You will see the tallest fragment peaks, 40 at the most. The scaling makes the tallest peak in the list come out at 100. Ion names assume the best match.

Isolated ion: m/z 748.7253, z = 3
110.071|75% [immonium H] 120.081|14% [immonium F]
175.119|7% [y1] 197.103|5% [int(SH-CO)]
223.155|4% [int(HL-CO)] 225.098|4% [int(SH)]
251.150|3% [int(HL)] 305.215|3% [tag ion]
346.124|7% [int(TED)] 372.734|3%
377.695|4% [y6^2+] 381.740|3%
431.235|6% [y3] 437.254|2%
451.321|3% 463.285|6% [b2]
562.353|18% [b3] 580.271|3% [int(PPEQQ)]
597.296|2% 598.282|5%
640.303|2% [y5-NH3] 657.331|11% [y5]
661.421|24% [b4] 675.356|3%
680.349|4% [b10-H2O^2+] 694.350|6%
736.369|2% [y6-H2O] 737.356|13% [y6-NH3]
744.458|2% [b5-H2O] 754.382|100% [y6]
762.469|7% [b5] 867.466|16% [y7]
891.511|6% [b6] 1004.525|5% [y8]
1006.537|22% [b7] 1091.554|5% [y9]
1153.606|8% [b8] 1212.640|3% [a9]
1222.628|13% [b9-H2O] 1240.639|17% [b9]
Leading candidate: (tmtpro)-GTVVTEDFSHLPPEQQR
Match confidence: secure
Other candidates: n/a
Precursor mass error: +1.5 ppm; Explained intensity: 94%; Bonds covered: 13 of 16; Protein: Cdc42-interacting protein 4 (TRIP10, Q15642); Taxon: Homo sapiens; Stretches of unproven order: G1-T2, P13-E14

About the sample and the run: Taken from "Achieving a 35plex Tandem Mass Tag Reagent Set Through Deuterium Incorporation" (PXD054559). The sample under study is from Homo sapiens. The sample: material: cells. Digestion protease: trypsin. Ions fragmented via HCD.